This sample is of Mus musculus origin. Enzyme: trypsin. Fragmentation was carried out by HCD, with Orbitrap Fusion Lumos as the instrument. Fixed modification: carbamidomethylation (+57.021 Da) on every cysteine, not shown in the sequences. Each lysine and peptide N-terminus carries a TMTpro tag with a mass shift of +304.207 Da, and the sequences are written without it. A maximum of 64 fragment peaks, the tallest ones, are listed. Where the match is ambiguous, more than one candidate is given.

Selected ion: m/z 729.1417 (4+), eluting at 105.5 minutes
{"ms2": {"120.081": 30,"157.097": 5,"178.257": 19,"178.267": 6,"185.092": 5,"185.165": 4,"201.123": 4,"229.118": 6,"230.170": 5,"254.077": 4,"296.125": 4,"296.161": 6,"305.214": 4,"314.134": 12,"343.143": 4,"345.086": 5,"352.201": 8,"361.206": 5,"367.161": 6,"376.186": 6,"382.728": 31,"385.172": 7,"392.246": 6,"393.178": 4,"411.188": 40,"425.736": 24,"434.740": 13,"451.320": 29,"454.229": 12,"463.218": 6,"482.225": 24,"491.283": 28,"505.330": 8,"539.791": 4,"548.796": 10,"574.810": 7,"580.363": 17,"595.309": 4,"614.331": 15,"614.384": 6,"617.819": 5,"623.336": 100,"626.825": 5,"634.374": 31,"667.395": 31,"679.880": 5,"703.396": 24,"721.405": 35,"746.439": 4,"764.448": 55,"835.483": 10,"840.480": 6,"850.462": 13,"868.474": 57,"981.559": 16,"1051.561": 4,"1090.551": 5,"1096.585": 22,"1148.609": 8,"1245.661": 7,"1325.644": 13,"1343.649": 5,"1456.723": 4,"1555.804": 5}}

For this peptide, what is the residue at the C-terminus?
K = lysine.

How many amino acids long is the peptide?
The peptide is 21 residues long.

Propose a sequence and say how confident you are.
SLESFLDCSLVLPPTDAPSEK (99%)

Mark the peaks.
120.081: imm(F); 157.097: internal PS-CO; 185.092: internal PS; 201.123: internal SL; 229.118: internal LD; 296.125: internal PTD-H2O; 296.161: internal PPT; 305.214: whole tag; 314.134: internal PTD; 376.186: internal FLD; 382.728: y_4++; 385.172: internal PTDA; 392.246: b_1; 411.188: internal PPTD; 451.320: y_1; 463.218: internal SFLD; 482.225: internal PPTDA; 505.330: b_2; 574.810: y_8++; 580.363: y_2; 614.331: y_9-H2O++; 623.336: y_9++; 634.374: b_3; 667.395: y_3; 679.880: y_10++; 703.396: b_4-H2O; 721.405: b_4; 746.439: y_4-H2O; 764.448: y_4; 835.483: y_5; 840.480: a_5; 850.462: b_5-H2O; 868.474: b_5; 981.559: b_6; 1051.561: y_7; 1096.585: b_7; 1148.609: y_8; 1245.661: y_9; 1325.644: b_9-H2O; 1343.649: b_9; 1456.723: b_10; 1555.804: b_11

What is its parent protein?
Band 3 anion transport protein (Slc4a1, P04919), residues 323 to 343.

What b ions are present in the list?
b1, b2, b3, b4, b5, b6, b7, b9, b10 and b11.